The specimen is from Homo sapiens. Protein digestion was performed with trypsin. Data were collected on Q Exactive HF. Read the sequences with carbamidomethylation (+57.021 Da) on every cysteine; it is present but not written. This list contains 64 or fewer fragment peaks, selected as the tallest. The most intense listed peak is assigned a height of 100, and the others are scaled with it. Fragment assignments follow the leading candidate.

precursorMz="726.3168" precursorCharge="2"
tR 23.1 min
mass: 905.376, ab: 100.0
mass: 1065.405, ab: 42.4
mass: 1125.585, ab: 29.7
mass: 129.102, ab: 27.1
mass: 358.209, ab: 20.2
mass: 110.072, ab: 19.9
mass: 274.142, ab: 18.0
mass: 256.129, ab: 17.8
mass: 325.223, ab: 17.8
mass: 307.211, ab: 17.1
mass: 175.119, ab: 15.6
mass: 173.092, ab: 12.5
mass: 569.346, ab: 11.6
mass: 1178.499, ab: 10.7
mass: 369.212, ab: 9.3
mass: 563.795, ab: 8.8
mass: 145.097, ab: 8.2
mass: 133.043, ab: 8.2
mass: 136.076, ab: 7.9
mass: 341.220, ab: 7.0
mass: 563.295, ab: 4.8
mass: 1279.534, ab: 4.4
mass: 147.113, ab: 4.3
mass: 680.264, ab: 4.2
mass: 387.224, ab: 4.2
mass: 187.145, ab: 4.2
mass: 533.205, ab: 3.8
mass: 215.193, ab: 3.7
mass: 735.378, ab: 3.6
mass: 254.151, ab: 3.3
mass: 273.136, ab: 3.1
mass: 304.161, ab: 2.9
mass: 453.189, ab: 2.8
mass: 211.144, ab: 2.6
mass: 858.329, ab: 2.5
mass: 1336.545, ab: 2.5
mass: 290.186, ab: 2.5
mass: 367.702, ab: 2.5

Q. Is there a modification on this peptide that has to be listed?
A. Modifications to report: none.

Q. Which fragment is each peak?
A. immonium C(cam) 133.043, a2+ 145.097, b2+ 173.092, y1+ 175.119, b3-H2O+ 256.129, b3+ 274.142, y2+ 304.161, b4-H2O+ 369.212, b4+ 387.224, y7++ 453.189, y8++ 533.205, y5+ 680.264, y7+ 905.376, y8+ 1065.405, y9+ 1178.499, y10+ 1279.534

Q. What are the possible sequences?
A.
* TATLCPQSCEER [99%]

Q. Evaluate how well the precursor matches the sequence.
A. The m/z should be 726.3163 in theory, so the error is +0.7 ppm.

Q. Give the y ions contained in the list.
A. y1, y2, y5, y7, y8, y9 and y10.